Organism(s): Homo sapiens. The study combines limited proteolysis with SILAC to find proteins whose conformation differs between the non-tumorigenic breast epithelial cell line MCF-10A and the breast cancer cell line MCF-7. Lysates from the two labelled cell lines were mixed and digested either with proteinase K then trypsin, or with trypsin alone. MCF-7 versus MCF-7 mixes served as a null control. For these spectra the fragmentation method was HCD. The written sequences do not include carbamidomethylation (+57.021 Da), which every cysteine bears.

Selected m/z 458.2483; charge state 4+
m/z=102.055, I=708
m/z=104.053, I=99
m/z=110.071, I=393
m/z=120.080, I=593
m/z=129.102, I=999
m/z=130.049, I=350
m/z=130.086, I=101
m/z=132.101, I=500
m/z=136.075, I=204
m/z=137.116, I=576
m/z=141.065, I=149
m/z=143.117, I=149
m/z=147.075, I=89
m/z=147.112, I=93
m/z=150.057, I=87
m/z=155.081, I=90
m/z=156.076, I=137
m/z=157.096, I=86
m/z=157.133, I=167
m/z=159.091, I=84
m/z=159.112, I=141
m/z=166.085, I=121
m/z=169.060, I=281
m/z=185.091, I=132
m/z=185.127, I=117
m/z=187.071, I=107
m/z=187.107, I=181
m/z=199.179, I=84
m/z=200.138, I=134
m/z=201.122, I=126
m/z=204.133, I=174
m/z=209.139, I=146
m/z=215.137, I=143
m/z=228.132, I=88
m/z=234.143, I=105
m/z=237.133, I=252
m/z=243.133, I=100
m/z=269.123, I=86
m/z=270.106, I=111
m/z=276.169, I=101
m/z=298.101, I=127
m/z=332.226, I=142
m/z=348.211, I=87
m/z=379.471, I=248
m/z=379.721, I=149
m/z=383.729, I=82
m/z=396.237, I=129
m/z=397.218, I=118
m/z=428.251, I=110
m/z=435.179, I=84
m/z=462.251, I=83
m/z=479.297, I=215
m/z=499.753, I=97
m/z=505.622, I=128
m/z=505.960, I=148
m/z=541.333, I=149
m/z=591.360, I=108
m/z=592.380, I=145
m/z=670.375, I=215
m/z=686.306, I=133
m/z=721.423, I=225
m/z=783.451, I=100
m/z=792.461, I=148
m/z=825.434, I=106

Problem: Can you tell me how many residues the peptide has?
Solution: It contains 17 residues.

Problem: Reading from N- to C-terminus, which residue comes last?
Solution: K, that is, lysine.

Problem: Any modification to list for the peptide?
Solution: No, nothing to report.

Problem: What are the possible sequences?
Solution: EGEPGNKVNLAELFKGK
P(correct): 99%

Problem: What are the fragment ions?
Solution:
  147.112 y1 +K
  204.133 y2 +G
  332.226 y3 +K
  479.297 y4 +F
  592.380 y5 +L
  721.423 y6 +E
  792.461 y7 +A
  505.622 y14+++
  379.471 y14++++
  187.071 b2 +EG
  129.102 y1-H2O
  130.086 y1-NH3
  187.107 y2-NH3
  169.060 b2-H2O
  298.101 b3-H2O
  102.055 a1
  269.123 internal PGN
  397.218 internal PGNK
  120.080 Imm-F
  379.721 y14++++ iso1
  505.960 y14+++ iso1